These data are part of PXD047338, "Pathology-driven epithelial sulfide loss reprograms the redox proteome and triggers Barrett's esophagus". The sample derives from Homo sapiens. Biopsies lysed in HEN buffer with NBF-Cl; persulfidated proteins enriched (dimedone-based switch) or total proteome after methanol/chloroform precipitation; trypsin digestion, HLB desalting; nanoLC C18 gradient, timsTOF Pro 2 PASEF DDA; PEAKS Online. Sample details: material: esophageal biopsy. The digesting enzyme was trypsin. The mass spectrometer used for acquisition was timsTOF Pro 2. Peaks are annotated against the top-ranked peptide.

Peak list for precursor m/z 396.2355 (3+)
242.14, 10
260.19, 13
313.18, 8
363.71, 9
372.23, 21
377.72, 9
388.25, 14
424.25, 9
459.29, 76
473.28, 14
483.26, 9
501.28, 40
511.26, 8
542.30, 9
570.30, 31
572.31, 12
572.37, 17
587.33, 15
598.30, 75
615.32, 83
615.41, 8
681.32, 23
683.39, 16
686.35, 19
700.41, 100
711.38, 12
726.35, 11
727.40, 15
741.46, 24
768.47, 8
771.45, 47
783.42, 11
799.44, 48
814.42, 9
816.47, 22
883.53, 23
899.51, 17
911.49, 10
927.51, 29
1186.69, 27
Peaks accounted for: b4-H2O^2 242.14, y2 260.19, internal-IAQ 313.18, b3 372.23, y3 388.25, y4 459.29, a4 473.28, b4-H2O 483.26, b4 501.28, y5 572.37, b5-NH3 598.30, b5 615.32, b6-NH3 711.38, a7 771.45, b7 799.44, precursor 1186.69
Assignment: SRKENIAQLK (confident, 99%)
Elemental formula: C50H91N17O16
Mass error: +1.4 ppm
Backbone bonds with an ion: 6 of 9
Stretches of unproven order: S1-K3, L9-K10